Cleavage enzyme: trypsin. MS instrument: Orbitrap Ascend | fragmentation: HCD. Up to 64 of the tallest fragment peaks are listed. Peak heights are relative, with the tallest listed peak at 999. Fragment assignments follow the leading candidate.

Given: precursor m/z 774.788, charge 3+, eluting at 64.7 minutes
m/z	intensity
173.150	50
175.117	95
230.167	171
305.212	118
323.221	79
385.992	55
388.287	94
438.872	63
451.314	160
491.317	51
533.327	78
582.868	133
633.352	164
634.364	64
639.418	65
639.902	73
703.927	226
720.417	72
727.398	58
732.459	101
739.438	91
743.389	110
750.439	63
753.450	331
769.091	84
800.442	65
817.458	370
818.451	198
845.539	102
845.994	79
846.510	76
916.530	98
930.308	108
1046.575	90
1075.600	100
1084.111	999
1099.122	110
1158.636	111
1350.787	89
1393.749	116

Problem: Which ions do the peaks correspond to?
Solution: y7 817.458; b8^2 753.450; b7^2 703.927; b3 633.352; b5^2 582.868; whole tag 305.212; y10 1158.636; y8 916.530; y1 175.117; b4^2 533.327; y6 720.417; b6^2 639.418; y7-NH3 800.442

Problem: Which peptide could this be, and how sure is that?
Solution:
1. (tmtpro)-NVDK(tmtpro)VLEVPPVVYSR (prob. 0.99)

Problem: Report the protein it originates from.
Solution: Cytosolic acyl coenzyme A thioester hydrolase (ACOT7, O00154, Homo sapiens), residues 169 to 183; it is shared, with other genes numbering 1.

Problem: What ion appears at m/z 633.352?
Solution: You are looking at b3 at m/z 633.352, which corresponds to the first 3 residues (NVD), charge 1+.